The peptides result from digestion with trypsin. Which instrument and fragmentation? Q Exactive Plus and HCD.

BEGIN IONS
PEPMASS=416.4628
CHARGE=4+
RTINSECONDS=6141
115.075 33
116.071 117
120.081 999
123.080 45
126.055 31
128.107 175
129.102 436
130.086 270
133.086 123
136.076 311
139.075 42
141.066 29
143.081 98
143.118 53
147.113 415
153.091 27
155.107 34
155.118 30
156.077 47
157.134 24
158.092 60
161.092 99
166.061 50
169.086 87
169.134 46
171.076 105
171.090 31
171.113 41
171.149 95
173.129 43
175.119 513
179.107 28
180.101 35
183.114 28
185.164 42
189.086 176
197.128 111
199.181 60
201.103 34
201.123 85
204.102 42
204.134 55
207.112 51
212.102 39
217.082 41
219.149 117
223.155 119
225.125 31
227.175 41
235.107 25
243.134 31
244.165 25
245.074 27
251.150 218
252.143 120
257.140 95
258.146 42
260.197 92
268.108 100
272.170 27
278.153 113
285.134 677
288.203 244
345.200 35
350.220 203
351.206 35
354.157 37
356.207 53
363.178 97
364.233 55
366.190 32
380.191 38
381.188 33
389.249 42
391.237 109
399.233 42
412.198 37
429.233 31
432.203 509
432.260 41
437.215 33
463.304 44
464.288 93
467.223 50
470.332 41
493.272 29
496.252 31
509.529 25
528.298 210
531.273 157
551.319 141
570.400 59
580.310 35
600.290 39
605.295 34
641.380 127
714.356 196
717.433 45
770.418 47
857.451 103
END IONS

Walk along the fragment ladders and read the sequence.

The precursor ion (m/z 416.4628, charge 4+) has a neutral mass of 1661.822 Da.

From a start of water plus a proton (19.018), the y ions read from the C-terminal end:
y1 147.113: +128.095 = K
y2 278.153: +131.040 = M
y3 391.237: +113.084 = L/I
y4 528.298: +137.061 = H
y5 641.380: +113.082 = L/I
y6 770.418: +129.038 = E
y7 857.451: +87.033 = S
Gap from the last y ion to MH+: 805.38 = a gap, left open

Beginning at a proton (1.007), read the b ions from the N-terminus:
b2 285.134: +284.127 = a gap (could be F + H, in either order)
b3 432.203: +147.069 = F
b4 531.273: +99.070 = V

b 531.273 plus y 857.451 differs from the neutral mass plus two protons by 275.11 = a gap (could be F + Q, or K + M(+15.99), or M(+15.99) + Q, in either order)

From these steps alone: <gap 284.127>FV<gap 275.11>SELHLMK. Each L may be isoleucine.

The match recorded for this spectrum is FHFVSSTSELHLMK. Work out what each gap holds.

The gap of 284.127 is FH, calculated 284.127.
The gap of 275.11 is SST, calculated 275.112.
Peptide mass: 1661.824 Da (calculated).

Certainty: 0.99
Fragment matches:
- 120.081: imm(F)
- 285.134: b2
- 432.203: b3
- 129.102: y1-H2O
- 147.113: y1
- 130.086: y1-NH3
- 528.298: y4
- 531.273: b4
- 641.380: y5
- 278.153: y2
- 391.237: y3
- 857.451: y7
- 257.140: a2
- 364.233: int LHL
- 467.223: int SELH
- 770.418: y6
- 600.290: b5-H2O
- 380.191: int ELH
- 429.233: y7²⁺